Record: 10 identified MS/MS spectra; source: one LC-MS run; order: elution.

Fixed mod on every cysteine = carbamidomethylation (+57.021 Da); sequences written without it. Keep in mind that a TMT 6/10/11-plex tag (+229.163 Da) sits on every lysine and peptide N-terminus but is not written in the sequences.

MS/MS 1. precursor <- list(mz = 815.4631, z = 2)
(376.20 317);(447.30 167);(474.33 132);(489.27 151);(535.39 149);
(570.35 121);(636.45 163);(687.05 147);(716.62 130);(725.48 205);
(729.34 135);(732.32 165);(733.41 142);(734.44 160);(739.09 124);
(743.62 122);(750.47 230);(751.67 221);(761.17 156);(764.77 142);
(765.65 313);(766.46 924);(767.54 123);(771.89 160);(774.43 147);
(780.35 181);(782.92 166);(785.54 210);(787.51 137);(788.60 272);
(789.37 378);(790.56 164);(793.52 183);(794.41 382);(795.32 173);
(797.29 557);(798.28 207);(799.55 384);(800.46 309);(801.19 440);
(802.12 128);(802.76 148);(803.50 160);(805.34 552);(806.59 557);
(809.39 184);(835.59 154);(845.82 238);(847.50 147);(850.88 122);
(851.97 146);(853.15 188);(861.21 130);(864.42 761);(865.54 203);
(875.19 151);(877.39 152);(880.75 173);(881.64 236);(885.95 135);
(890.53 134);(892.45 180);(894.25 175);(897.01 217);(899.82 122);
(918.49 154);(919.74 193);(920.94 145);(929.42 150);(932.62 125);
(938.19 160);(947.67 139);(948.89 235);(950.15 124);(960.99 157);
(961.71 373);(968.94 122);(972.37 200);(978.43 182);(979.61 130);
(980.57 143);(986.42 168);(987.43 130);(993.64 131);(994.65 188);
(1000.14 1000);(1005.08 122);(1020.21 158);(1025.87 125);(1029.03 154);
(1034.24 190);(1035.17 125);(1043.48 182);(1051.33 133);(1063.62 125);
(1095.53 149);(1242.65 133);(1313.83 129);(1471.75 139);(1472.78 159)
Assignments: [(376.20, "y1+"), (535.39, "b3+"), (636.45, "b4+"), (766.46, "y4+"), (767.54, "y4+ 13C"), (806.59, "precursor-H2O++"), (864.42, "b6+"), (865.54, "b6+ 13C"), (881.64, "y5+"), (994.65, "y6+"), (1095.53, "y7+"), (1242.65, "y8+"), (1313.83, "y9+")]
Match: SAFTLDGWFK (prob. 90%)
Modifications: only the fixed ones
Formula: C73[13C]8H118N14[15N]2O19
Theoretical neutral mass: 1628.8968 Da
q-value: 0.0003
Source protein: Malonate--CoA ligase ACSF3, mitochondrial (ACSF3, Q4G176)

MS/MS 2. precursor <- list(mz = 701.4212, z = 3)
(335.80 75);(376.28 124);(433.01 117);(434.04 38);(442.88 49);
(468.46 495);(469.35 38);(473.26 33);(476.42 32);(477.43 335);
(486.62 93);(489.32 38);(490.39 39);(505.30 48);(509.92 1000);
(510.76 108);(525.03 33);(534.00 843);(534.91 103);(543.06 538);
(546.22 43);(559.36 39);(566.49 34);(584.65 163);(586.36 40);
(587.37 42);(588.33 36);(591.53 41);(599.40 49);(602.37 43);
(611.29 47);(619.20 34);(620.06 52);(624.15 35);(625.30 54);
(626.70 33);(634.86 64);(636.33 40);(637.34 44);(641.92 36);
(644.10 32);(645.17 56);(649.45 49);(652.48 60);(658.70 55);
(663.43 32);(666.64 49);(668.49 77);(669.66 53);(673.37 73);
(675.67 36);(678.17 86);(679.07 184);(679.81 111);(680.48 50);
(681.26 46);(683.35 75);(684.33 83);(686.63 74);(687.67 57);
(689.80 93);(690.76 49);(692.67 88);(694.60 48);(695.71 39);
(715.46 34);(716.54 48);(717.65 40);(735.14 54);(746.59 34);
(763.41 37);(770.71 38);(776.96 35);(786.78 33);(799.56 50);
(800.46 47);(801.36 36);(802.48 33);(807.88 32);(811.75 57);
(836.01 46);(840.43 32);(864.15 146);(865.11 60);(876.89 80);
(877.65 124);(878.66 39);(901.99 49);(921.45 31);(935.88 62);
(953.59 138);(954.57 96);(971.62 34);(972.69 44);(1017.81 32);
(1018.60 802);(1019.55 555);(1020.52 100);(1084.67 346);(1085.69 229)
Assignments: [(376.28, "y1+"), (433.01, "y5++"), (476.42, "b2+"), (477.43, "b7-H2O++"), (486.62, "b7++"), (505.30, "y2+"), (509.92, "y7++"), (534.00, "b8-H2O++"), (543.06, "b8++"), (864.15, "b14++"), (921.45, "y6+"), (953.59, "b7-H2O+"), (954.57, "b7-H2O+ 13C"), (971.62, "b7+"), (1018.60, "y7+"), (1019.55, "y7+ 13C"), (1084.67, "b8+"), (1085.69, "b8+ 13C")]
Match: VFPPLTSLPGPVYEK (prob. 99%)
Modifications: only the fixed ones
Formula: C96[13C]8H162N18[15N]2O25
Theoretical neutral mass: 2101.2229 Da
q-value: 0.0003
Source protein: Rho GTPase-activating protein 4 (ARHGAP4, P98171)

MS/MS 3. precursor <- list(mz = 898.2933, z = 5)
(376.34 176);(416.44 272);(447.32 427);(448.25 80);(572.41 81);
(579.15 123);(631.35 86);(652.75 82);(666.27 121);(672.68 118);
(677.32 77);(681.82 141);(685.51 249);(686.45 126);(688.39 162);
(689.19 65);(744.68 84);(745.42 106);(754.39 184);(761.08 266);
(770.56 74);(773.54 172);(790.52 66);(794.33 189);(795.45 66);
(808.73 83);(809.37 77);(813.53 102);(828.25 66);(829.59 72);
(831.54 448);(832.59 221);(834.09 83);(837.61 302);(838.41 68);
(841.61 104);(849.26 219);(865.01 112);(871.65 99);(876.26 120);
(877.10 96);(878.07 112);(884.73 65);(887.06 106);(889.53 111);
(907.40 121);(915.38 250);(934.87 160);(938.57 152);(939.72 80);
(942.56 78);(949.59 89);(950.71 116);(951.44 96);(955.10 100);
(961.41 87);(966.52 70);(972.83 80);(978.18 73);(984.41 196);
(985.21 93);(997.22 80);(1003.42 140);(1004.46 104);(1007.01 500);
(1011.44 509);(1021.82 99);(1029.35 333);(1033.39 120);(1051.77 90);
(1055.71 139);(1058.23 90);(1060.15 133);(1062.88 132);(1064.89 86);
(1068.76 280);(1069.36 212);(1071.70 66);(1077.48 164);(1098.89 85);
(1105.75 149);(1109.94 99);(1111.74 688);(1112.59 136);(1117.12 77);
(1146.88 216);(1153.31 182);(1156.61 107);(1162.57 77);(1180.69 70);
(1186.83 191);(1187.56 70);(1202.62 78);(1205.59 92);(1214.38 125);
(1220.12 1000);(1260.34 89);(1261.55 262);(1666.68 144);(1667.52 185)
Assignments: [(376.34, "y1+"), (416.44, "y6++"), (447.32, "y2+"), (448.25, "y2+ 13C"), (572.41, "b4+"), (579.15, "y9++"), (685.51, "b5+"), (686.45, "b5+ 13C"), (813.53, "y6-H2O+ or b15++"), (831.54, "y6+"), (832.59, "y6+ 13C"), (938.57, "b8+"), (939.72, "b8+ 13C"), (950.71, "y13++"), (955.10, "y21+++"), (1021.82, "y23+++"), (1051.77, "b9+"), (1058.23, "b19++"), (1156.61, "y9+"), (1186.83, "b21++"), (1666.68, "b27++")]
Match: ASAILPGVLGSETLSNEVFQESEEEKQPEVPSSLAK (prob. 90%)
Modifications: only the fixed ones
Formula: C189[13C]12H327N44[15N]3O67
Theoretical neutral mass: 4486.3939 Da
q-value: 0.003
Source protein: Protein Niban 1 (NIBAN1, Q9BZQ8)

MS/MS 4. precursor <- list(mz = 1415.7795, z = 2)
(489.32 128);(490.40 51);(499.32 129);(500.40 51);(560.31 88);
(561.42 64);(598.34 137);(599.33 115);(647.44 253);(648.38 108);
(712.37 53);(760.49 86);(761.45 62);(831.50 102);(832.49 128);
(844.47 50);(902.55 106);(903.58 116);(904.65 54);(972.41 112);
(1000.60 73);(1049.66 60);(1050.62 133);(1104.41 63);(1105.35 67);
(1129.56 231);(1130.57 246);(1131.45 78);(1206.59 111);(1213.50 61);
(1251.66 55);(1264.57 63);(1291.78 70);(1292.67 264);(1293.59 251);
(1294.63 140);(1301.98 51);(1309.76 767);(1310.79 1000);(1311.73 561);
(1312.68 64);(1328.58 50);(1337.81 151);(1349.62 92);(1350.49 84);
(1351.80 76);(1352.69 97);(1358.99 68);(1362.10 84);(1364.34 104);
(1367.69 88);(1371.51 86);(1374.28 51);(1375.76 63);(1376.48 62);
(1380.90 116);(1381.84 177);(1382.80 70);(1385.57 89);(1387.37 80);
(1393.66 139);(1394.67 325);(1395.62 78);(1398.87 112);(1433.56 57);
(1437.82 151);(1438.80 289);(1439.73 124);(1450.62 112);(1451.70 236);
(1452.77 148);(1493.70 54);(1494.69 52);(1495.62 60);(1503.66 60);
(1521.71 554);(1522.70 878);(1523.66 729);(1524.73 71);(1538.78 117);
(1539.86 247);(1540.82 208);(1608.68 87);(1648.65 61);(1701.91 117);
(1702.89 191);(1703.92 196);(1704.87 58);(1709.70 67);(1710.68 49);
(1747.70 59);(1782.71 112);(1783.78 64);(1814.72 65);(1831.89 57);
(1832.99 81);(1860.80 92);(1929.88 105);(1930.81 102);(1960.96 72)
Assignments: [(489.32, "y2+"), (490.40, "y2+ 13C"), (499.32, "b3+"), (500.40, "b3+ 13C"), (560.31, "y3+"), (598.34, "b4+"), (647.44, "y4+"), (648.38, "y4+ 13C"), (712.37, "b6+"), (760.49, "y5+"), (831.50, "y6+"), (844.47, "a7+"), (902.55, "y7+"), (1000.60, "b8+"), (1049.66, "y8+"), (1129.56, "b9+"), (1264.57, "a10+"), (1291.78, "y10-H2O+"), (1292.67, "b10+"), (1293.59, "b10+ 13C"), (1309.76, "y10+"), (1375.76, "b11-H2O+"), (1380.90, "y11+"), (1393.66, "b11+"), (1437.82, "y12+"), (1450.62, "b12+"), (1493.70, "a13+"), (1503.66, "b13-H2O+"), (1521.71, "b13+"), (1538.78, "y13+"), (1701.91, "y14+")]
Match: IGVVGGCQEYTGAPYFAAISALK (prob. 99%)
Modifications: only the fixed ones
Formula: C124[13C]8H206N28[15N]2O36S
Theoretical neutral mass: 2829.5141 Da
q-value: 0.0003
Source protein: ATP-dependent (S)-NAD(P)H-hydrate dehydratase (NAXD, Q8IW45)

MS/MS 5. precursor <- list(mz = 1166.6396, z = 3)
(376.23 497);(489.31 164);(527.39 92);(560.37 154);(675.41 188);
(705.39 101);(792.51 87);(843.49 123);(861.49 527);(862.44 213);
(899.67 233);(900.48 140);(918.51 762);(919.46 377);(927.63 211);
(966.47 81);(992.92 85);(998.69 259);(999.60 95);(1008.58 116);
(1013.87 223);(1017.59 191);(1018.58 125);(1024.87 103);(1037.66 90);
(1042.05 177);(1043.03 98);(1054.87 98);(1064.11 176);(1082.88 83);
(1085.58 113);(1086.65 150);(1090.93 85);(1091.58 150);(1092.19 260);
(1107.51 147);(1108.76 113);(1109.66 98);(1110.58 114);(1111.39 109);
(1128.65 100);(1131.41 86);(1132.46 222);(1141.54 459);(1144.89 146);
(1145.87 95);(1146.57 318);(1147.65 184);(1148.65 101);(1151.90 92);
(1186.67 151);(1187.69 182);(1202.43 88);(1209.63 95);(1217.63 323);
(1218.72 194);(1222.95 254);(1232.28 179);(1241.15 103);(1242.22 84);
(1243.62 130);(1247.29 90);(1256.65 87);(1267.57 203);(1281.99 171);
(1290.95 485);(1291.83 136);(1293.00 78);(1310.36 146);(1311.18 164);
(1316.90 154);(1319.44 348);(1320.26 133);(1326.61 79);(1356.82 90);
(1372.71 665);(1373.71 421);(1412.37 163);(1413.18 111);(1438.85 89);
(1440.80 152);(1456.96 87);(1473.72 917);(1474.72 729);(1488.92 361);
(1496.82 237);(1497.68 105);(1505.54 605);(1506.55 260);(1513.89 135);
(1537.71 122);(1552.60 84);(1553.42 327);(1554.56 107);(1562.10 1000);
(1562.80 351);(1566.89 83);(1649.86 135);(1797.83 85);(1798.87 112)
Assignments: [(376.23, "y1+"), (489.31, "y2+"), (527.39, "b3+"), (560.37, "y3+"), (675.41, "y4+"), (861.49, "y5+"), (862.44, "y5+ 13C"), (899.67, "b16++"), (918.51, "y6+"), (919.46, "y6+ 13C"), (998.69, "b8+"), (1017.59, "y7+"), (1018.58, "y7+ 13C"), (1042.05, "b19++"), (1085.58, "b9+"), (1091.58, "b20++"), (1141.54, "b21++"), (1146.57, "y8+"), (1147.65, "y8+ 13C"), (1186.67, "b10+"), (1217.63, "y9+"), (1218.72, "y9+ 13C"), (1232.28, "b23-H2O++"), (1241.15, "b23++"), (1243.62, "b11+"), (1290.95, "b24++"), (1310.36, "b25-H2O++"), (1319.44, "b25++"), (1372.71, "b12+"), (1373.71, "b12+ 13C"), (1412.37, "b26++"), (1473.72, "b13+"), (1474.72, "b13+ 13C"), (1505.54, "b28++"), (1562.10, "b29++"), (1797.83, "b16+"), (1798.87, "b16+ 13C")]
Match: TPVLSAEASTGETPNLGEVVVAEVGWDALK (prob. 99%)
Modifications: only the fixed ones
Formula: C150[13C]8H255N35[15N]2O51
Theoretical neutral mass: 3496.8707 Da
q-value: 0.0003
Source protein: Tenascin (TNC, P24821)

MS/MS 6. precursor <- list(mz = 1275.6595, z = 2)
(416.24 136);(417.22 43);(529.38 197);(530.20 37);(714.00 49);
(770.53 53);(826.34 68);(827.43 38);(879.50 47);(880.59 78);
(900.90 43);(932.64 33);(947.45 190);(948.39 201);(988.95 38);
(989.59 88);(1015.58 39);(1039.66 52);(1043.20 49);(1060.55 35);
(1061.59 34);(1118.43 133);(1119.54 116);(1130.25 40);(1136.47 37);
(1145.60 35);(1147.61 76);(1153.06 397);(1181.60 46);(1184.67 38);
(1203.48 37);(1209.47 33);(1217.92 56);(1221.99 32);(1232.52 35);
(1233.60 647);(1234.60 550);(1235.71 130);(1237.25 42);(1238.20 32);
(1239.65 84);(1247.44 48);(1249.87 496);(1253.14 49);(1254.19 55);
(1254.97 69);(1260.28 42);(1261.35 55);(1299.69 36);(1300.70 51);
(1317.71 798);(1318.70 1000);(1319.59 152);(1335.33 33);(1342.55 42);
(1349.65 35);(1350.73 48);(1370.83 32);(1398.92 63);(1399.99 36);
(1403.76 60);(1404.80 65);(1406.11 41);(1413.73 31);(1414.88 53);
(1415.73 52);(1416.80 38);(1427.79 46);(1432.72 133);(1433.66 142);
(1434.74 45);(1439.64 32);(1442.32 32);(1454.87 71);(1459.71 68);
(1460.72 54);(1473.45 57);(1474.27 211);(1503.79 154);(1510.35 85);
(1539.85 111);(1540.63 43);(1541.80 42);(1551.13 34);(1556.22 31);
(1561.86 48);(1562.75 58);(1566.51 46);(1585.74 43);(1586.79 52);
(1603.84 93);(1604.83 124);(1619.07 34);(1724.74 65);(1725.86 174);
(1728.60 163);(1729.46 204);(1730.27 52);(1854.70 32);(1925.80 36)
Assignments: [(416.24, "b1+"), (417.22, "b1+ 13C"), (529.38, "b2+"), (530.20, "b2+ 13C"), (826.34, "b5+"), (827.43, "b5+ 13C"), (947.45, "y8+"), (989.59, "b6+"), (1060.55, "y9+"), (1118.43, "b7+"), (1119.54, "b7+ 13C"), (1147.61, "y10+"), (1233.60, "b8+"), (1234.60, "b8+ 13C"), (1299.69, "y12-H2O+"), (1300.70, "y12-NH3+"), (1317.71, "y12+"), (1403.76, "b10+"), (1404.80, "b10+ 13C"), (1432.72, "y13+"), (1433.66, "y13+ 13C"), (1561.86, "y14+"), (1562.75, "y14+ 13C"), (1585.74, "b12-H2O+"), (1603.84, "b12+"), (1724.74, "y15+")]
Match: WLPAEYEDGLSLPFGWTPSR (prob. 99%)
Modifications: only the fixed ones
Formula: C118[13C]4H173N26[15N]O33
Theoretical neutral mass: 2549.2794 Da
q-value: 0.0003
Source protein: Eosinophil peroxidase (EPX, P11678)

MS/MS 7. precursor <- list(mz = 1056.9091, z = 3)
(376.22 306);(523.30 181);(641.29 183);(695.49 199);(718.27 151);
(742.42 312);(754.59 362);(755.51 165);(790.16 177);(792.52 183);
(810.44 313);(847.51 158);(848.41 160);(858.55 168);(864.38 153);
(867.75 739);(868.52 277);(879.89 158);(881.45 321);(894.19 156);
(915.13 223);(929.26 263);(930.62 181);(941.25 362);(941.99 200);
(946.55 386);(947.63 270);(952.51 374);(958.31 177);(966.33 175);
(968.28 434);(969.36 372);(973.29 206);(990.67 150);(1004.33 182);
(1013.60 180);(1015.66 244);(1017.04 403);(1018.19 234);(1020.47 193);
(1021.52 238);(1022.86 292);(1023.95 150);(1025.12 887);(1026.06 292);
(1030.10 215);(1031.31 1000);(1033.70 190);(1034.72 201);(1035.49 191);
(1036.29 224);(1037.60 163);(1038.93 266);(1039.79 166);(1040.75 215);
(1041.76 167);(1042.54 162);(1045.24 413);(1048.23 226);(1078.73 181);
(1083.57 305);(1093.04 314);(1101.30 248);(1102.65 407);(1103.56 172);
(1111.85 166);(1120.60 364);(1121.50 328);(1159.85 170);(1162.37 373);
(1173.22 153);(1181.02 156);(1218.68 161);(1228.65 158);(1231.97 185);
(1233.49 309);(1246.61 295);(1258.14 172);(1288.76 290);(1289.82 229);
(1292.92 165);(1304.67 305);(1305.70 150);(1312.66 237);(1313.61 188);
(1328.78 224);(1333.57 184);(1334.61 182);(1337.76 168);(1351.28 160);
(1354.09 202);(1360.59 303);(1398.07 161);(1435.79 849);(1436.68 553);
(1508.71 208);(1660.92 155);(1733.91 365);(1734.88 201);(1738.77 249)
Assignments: [(742.42, "y6+"), (847.51, "b5+"), (867.75, "y16++"), (929.26, "b15++"), (941.25, "y17++"), (946.55, "b6+"), (947.63, "b6+ 13C"), (1025.12, "y19++"), (1033.70, "b7+"), (1101.30, "b19++"), (1102.65, "b8-H2O+"), (1103.56, "b8-H2O+ 13C"), (1120.60, "b8+"), (1288.76, "b10+"), (1289.82, "b10+ 13C"), (1312.66, "y12+"), (1313.61, "y12+ 13C"), (1435.79, "b11+"), (1436.68, "b11+ 13C"), (1508.71, "y14+"), (1660.92, "b13+"), (1733.91, "y16+"), (1734.88, "y16+ 13C")]
Match: YLDLLVSSPAFPQPVGSLSPEPMPLER (prob. 90%)
Modifications: only the fixed ones
Formula: C143[13C]4H231N32[15N]O42S
Theoretical neutral mass: 3167.6780 Da
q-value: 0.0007
Source protein: 2-(3-amino-3-carboxypropyl)histidine synthase subunit 2 (DPH2, Q9BQC3)

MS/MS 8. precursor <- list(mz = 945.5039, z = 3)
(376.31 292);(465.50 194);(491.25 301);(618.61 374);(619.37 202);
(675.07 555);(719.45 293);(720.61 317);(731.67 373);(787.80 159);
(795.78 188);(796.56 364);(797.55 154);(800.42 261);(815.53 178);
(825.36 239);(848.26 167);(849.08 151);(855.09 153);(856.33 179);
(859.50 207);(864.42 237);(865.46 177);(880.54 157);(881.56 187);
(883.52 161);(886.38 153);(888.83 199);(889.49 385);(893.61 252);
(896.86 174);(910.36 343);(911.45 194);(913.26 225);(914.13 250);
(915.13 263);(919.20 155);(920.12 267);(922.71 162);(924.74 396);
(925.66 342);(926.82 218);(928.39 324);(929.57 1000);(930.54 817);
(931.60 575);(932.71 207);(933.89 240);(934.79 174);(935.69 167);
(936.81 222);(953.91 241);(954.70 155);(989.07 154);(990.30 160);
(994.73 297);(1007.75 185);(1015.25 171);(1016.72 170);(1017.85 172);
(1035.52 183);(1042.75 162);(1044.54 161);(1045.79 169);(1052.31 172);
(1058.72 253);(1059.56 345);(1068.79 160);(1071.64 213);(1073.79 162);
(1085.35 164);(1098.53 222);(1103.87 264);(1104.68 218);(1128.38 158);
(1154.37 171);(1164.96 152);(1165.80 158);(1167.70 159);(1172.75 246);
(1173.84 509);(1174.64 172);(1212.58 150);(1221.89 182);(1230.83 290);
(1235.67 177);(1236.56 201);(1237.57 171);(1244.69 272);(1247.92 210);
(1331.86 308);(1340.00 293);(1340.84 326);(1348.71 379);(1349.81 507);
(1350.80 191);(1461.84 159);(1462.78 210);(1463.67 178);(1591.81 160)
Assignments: [(376.31, "y1+"), (465.50, "y6++"), (491.25, "y2+"), (719.45, "y4+"), (731.67, "b10++"), (800.42, "y12++"), (815.53, "y5-NH3+ or b12-H2O++"), (864.42, "b5+"), (929.57, "y6+"), (1058.72, "b16++ or y7+"), (1172.75, "b18++"), (1235.67, "b8+"), (1244.69, "y9+"), (1348.71, "b9+"), (1461.84, "b10+")]
Match: VGEYWWNAILEGEEPIDIDK (prob. 90%)
Modifications: only the fixed ones
Formula: C126[13C]8H198N26[15N]2O39
Theoretical neutral mass: 2833.4580 Da
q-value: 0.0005
Source protein: NudC domain-containing protein 3 (NUDCD3, Q8IVD9)

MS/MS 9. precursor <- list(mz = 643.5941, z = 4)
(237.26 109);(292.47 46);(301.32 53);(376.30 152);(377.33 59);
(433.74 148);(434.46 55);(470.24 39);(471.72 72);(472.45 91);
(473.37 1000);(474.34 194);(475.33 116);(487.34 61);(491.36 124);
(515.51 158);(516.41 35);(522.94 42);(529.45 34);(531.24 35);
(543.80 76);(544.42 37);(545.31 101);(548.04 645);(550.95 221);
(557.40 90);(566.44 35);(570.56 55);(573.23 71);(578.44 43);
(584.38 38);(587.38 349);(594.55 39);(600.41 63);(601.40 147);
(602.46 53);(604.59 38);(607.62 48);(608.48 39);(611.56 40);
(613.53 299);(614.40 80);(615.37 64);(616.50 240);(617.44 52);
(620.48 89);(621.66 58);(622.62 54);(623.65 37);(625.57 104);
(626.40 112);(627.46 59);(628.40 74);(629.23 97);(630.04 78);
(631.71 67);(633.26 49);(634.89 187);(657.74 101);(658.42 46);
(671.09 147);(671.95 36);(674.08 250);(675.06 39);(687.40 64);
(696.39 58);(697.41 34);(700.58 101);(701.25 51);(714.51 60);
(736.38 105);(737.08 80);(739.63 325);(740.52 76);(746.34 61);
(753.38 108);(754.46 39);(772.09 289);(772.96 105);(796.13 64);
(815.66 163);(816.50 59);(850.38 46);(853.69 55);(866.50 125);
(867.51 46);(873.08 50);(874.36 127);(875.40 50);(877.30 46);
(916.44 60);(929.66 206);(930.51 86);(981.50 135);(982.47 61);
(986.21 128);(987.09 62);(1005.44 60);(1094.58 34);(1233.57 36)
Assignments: [(237.26, "y2++"), (376.30, "y1+"), (433.74, "b6++"), (473.37, "y2+"), (474.34, "y2+ 13C"), (515.51, "y7++"), (548.04, "b8++"), (550.95, "y8++"), (584.38, "y3-NH3+"), (601.40, "y3+"), (602.46, "y3+ 13C"), (613.53, "b9++"), (616.50, "y9++"), (671.09, "b10++"), (674.08, "y10++"), (696.39, "b4+"), (697.41, "b4+ 13C"), (714.51, "y4+"), (736.38, "b11++"), (739.63, "y11++"), (753.38, "b5+"), (754.46, "b5+ 13C"), (772.09, "b12++"), (796.13, "y12++"), (815.66, "b13++"), (866.50, "b6+"), (867.51, "b6+ 13C"), (929.66, "b15++ or y15-H2O++"), (981.50, "b7+"), (982.47, "b7+ 13C"), (986.21, "b16++"), (1094.58, "b8+")]
Match: M[+15.9949]FTAGIDLMDMASDILQPK (prob. 99%)
Modifications: oxidation on M1
Formula: C107[13C]8H189N23[15N]2O34S3
Theoretical neutral mass: 2570.3200 Da
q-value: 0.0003
Source protein: Delta(3,5)-Delta(2,4)-dienoyl-CoA isomerase, mitochondrial (ECH1, Q13011)

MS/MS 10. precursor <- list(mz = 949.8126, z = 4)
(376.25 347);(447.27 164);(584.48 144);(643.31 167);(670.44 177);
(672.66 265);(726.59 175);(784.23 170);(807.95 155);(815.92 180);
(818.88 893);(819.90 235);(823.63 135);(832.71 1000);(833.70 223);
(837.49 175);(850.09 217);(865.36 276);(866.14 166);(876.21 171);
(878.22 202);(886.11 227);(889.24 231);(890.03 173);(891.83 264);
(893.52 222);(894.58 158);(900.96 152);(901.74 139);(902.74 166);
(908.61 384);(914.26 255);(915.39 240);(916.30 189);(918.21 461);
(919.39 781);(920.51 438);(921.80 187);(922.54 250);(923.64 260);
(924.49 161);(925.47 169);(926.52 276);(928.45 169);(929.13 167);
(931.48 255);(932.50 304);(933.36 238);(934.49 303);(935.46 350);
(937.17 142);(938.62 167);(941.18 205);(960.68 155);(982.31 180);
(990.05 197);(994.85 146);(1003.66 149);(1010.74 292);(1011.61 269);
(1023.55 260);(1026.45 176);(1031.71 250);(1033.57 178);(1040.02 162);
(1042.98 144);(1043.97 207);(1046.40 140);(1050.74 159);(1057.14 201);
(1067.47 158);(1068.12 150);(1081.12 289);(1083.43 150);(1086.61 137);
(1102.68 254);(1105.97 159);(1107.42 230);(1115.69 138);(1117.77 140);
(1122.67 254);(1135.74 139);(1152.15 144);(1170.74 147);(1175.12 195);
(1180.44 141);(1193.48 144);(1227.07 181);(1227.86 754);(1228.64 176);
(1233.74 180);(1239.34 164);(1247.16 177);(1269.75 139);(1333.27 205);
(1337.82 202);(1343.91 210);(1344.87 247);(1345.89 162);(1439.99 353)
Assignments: [(376.25, "y1+"), (447.27, "y2+"), (584.48, "b4+"), (832.71, "b15++"), (889.24, "b16++"), (908.61, "b17-H2O++ or y12++"), (919.39, "y6+"), (920.51, "y6+ 13C"), (1067.47, "y15++"), (1115.69, "y8-H2O+"), (1337.82, "b12+"), (1343.91, "y10+")]
Match: GIALPANTAEGLLNVIGM[+15.9949]DKPLTLPDFLAK (prob. 90%)
Modifications: oxidation on M18
Formula: C165[13C]12H294N37[15N]3O48S
Theoretical neutral mass: 3795.1829 Da
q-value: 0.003
Source protein: Adenosine deaminase (ADA, P00813)

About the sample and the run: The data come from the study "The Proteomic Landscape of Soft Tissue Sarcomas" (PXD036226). Species of origin: Homo sapiens. Cleavage enzyme: trypsin. Fragmentation: CID; instrument: Orbitrap Fusion Lumos. Expect fragment mass errors of up to 0.5 m/z.